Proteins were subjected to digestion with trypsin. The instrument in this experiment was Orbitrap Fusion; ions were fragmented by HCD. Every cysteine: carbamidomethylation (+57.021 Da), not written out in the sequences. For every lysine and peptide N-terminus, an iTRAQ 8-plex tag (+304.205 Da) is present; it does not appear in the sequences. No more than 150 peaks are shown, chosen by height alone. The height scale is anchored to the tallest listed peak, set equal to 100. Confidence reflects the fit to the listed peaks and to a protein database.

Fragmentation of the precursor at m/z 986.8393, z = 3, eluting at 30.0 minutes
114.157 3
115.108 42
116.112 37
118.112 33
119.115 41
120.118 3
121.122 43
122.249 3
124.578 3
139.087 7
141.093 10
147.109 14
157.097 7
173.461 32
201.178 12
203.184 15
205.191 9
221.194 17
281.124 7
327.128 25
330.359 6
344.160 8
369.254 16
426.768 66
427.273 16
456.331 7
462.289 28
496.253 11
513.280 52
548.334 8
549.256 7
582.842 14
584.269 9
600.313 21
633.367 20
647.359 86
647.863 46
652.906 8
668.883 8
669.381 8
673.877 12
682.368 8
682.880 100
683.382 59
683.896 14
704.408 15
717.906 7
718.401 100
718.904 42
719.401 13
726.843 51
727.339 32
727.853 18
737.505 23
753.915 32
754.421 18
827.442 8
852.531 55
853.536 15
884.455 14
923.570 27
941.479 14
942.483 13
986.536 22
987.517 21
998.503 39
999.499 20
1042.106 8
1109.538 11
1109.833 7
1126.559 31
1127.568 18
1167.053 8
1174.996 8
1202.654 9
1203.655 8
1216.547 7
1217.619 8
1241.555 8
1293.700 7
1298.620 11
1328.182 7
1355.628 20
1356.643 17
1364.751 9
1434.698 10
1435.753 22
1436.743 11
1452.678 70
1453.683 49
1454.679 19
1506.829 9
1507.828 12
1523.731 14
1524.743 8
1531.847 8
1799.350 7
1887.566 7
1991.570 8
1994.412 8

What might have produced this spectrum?
KDAPSGEAAAPGGDQGGGGGLSPGPSR - almost certain, 99%

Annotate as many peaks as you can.
y5: 513.280
y6: 600.313
y9: 827.442
y10: 884.455
y11: 941.479
y12: 998.503
y13: 1126.559
y15: 1298.620
y16: 1355.628
y17: 1452.678
y17²⁺: 726.843
y18: 1523.731
b1: 737.505
b1²⁺: 369.254
b2: 852.531
b2²⁺: 426.768
b3: 923.570
b3²⁺: 462.289
b6²⁺: 582.842
b7: 1293.700
b7²⁺: 647.359
b8: 1364.751
b8²⁺: 682.880
b9²⁺: 718.401
b10: 1506.829
b10²⁺: 753.915
y5-NH3: 496.253
y13-NH3: 1109.538
y17-H2O: 1434.698
b8-H2O²⁺: 673.877
internal-PGGD: 327.128
reporter ion: 115.108
reporter ion: 116.112
reporter ion: 118.112
reporter ion: 119.115
reporter ion: 120.118
reporter ion: 121.122
b2²⁺ 13C: 427.273
b7²⁺ 13C: 647.863
b8²⁺ 13C: 683.382
b9²⁺ 13C: 718.904
b9²⁺ 13C2: 719.401
y17²⁺ 13C: 727.339
b10²⁺ 13C: 754.421
b2 13C: 853.536
y11 13C: 942.483
y12 13C: 999.499
y13 13C: 1127.568
y16 13C: 1356.643
y17 13C: 1453.683
y17 13C2: 1454.679
b10 13C: 1507.828
y18 13C: 1524.743

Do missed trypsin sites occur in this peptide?
The chain stayed uncut after K1, which makes 1.

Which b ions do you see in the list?
b1, b2, b3, b6, b7, b8, b9 and b10.